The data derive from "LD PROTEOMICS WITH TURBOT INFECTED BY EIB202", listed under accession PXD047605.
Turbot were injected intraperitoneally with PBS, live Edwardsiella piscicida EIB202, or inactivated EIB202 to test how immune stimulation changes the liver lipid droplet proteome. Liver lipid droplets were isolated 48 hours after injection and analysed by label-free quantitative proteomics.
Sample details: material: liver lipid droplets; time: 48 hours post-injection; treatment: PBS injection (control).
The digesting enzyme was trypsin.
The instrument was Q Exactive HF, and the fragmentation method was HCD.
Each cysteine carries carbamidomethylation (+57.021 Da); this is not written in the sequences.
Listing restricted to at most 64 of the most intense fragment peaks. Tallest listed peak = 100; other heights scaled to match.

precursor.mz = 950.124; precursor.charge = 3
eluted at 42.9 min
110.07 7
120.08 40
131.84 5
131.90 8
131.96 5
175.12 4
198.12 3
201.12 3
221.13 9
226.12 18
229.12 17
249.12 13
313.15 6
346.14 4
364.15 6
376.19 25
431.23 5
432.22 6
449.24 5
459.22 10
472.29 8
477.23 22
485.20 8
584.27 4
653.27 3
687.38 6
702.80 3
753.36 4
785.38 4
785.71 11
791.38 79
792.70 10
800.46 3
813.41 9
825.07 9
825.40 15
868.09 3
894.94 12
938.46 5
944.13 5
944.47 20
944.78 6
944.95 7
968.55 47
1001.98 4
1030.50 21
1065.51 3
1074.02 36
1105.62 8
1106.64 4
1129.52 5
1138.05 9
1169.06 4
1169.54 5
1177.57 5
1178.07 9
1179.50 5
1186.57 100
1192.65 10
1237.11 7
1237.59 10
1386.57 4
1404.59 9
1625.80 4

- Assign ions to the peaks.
  110.07 → Imm-H
120.08 → Imm-F
175.12 → y1
198.12 → internal PQ-28
201.12 → a2
221.13 → internal FT-28
226.12 → internal PQ
229.12 → b2
249.12 → internal FT
313.15 → internal PQS
346.14 → internal DFT-18
364.15 → internal DFT
376.19 → b3
449.24 → a4
459.22 → b4-18
472.29 → y4
477.23 → b4
485.20 → internal PQSGD
584.27 → internal PQSGDV
687.38 → y6
800.46 → y7
813.41 → y15^2
894.94 → y16^2
944.13 → prec-18^3
944.47 → y17^2
968.55 → y9
1001.98 → y18^2
1030.50 → y19^2
1065.51 → y20-17^2
1074.02 → y20^2
1105.62 → y10
1129.52 → y21-17^2
1138.05 → y21^2
1177.57 → y22-18^2
1178.07 → y22-17^2
1186.57 → y22^2
1192.65 → y11
1237.11 → y23^2
1237.59 → b23^2
1625.80 → y15

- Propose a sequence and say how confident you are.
  #1 LDFTPQSGDVYSCSVSHPALSQPVTR - 0.99

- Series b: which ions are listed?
  b2, b3, b4 and b23.